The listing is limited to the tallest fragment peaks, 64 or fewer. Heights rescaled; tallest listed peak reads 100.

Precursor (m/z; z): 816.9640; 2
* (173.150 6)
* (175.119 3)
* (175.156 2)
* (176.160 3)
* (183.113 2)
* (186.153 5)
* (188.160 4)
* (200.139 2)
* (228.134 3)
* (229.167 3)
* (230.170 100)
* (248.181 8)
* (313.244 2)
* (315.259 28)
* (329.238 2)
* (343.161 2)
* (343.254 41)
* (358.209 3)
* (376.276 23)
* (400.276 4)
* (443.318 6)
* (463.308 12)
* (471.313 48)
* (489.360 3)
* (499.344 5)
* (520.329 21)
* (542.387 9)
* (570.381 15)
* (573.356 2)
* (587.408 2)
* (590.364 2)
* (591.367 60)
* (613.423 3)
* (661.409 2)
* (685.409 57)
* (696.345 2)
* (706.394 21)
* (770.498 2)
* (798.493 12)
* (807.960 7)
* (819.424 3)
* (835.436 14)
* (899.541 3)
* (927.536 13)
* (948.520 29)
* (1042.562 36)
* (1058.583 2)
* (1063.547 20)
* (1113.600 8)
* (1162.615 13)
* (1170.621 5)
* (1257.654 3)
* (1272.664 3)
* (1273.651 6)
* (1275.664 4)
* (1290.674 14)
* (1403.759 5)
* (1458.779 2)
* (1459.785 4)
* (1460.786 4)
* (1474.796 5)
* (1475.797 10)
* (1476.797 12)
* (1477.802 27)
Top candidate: [TMT6plex]-IQVDLEDAGSK[TMT6plex] [99%]
Chemical formula: C65[13C]8H123N15[15N]2O24
Theoretical neutral mass: 1631.9136 Da
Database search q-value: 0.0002
Observed mass: 1631.913 Da
Order not shown by the fragments: none
Fragment matches: 376.28: y1+, 463.31: y2+, 520.33: y3+, 591.37: y4+, 706.39: y5+, 835.44: y6+, 948.52: y7+, 1063.55: y8+, 1162.62: y9+, 1290.67: y10+, 343.25: b1+, 471.31: b2+, 570.38: b3+, 685.41: b4+, 798.49: b5+, 927.54: b6+, 1042.56: b7+, 1113.60: b8+, 1170.62: b9+, 1257.65: b10+, 573.36: y4-H2O+, 1272.66: y10-H2O+, 1273.65: y10-NH3+, 315.26: a1+, 443.32: a2+, 542.39: a3+, 770.50: a5+, 899.54: a6+, 807.96: p-H2O++, 200.14: internal-QV-CO, 228.13: internal-QV, 343.16: internal-QVD, 230.17: intact tag

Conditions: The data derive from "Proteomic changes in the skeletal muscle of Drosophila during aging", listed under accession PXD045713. Sample origin: Drosophila melanogaster. Conditions of this sample: run type: fraction series; strain: w1118; material: thorax (skeletal muscle), male; mixed conditions: age 1 week and 8 weeks; fraction: 14. The protein sample was treated with trypsin for digestion. Fragmentation was carried out by HCD, with Orbitrap Fusion as the instrument.